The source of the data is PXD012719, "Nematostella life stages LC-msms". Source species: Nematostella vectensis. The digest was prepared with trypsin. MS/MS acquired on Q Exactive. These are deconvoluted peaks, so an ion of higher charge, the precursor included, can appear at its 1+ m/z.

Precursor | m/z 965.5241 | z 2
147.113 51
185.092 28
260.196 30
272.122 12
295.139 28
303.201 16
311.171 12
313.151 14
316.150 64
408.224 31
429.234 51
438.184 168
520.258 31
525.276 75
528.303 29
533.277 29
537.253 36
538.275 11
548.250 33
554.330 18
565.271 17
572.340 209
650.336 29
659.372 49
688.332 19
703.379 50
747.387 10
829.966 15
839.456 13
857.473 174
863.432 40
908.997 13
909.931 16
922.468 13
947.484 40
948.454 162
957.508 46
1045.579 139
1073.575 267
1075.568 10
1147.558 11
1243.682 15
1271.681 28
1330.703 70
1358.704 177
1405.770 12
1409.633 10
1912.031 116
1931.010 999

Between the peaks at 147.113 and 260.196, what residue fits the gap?
The spacing comes out at 113.083. That corresponds to leucine or isoleucine (L/I), residue mass 113.084.

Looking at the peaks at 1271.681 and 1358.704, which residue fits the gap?
Taking the difference yields 87.023, in agreement with serine (S), residue mass 87.032.

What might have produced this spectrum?
  [Acetyl]-AASPRPPGSPIPTSPGGTLK	99%

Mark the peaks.
147.113: y(1), 260.196: y(2), 572.340: y(6), 659.372: y(7), 857.473: y(9), 1405.770: y(15), 703.379: y(15)²⁺, 829.966: y(17)²⁺, 908.997: y(19)²⁺, 185.092: b(2), 272.122: b(3), 525.276: b(5), 863.432: b(9), 1073.575: b(11), 1271.681: b(13), 1358.704: b(14), 554.330: y(6)-H2O, 839.456: y(9)-H2O, 1045.579: a(11), 1243.682: a(13), 1330.703: a(14), 313.151: int PGGT